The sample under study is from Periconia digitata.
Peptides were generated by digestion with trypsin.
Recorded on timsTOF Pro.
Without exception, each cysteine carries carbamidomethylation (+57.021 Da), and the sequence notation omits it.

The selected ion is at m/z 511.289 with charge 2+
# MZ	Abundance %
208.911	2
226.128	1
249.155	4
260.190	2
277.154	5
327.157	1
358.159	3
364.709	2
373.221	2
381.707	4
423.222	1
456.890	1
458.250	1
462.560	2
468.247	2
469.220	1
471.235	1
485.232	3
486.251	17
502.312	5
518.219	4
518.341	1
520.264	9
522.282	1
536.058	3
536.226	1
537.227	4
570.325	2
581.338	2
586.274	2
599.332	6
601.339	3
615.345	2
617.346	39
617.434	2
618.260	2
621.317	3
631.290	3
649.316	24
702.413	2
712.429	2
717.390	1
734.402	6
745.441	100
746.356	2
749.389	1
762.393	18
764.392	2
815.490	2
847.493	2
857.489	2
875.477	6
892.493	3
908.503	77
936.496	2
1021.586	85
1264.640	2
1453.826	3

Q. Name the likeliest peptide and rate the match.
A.
1) LYKDEILK | 90%

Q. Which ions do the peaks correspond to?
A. 249.155 a2, 277.154 b2, 358.159 DEI internal, 364.709 y6-NH3^2, 373.221 y6^2, 381.707 b6^2, 486.251 KDEI internal, 502.312 y4, 520.264 b4, 599.332 y5-H2O, 617.346 y5, 621.317 a5, 649.316 b5, 734.402 a6, 745.441 y6, 762.393 b6, 847.493 a7, 857.489 b7-H2O, 875.477 b7, 908.503 y7, 1021.586 parent